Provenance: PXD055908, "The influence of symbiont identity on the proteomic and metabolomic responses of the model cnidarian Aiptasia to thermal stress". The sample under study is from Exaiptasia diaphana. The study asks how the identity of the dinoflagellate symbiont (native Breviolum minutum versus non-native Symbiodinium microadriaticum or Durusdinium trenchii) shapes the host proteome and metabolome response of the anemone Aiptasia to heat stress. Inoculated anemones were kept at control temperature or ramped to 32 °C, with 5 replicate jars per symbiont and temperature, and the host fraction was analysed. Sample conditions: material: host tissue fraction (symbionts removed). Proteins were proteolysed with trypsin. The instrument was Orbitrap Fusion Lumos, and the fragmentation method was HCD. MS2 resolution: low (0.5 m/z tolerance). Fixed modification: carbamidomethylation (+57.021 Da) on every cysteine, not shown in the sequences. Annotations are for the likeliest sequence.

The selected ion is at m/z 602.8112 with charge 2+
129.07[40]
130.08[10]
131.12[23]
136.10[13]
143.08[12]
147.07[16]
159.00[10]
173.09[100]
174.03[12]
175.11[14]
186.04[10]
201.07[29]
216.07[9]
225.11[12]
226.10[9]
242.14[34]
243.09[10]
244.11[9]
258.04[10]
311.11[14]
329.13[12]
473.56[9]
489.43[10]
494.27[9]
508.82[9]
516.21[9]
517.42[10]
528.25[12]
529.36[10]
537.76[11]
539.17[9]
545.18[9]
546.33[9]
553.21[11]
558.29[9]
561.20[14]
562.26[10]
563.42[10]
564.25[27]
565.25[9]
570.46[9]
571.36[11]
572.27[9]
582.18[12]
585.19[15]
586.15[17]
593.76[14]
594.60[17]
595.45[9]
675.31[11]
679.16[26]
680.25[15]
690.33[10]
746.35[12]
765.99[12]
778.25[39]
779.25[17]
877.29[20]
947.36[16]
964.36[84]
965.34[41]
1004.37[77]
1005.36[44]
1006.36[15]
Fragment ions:
y(1)+: 147.07
y(4)+: 489.43
y(6)+: 675.31
y(7)+: 746.35
y(10)+: 947.36
y(11)+: 1004.37
b(2)+: 201.07
b(3)+: 258.04
y(1)-H2O+: 129.07
a(2)+: 173.09
precursor-H2O++: 593.76
y(11)+ isotope: 1005.36
Possible identities:
- TVGGGSAADTLQK (prob. 95%)
Modifications: none; Monoisotopic mass: 1203.6095 Da; Mass error: -1.4 ppm; Share of listed intensity explained: 32%; Backbone bonds with an ion: 6 of 12; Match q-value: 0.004; Protein: Peptidase S1 domain-containing protein (A0A913X0X9); Protein positions: 159-171; Organism: Exaiptasia diaphana; Neutral mass: 1203.608 Da; Residues the ladder does not order: T1-V2, G4-S6, A8-D9, T10-Q12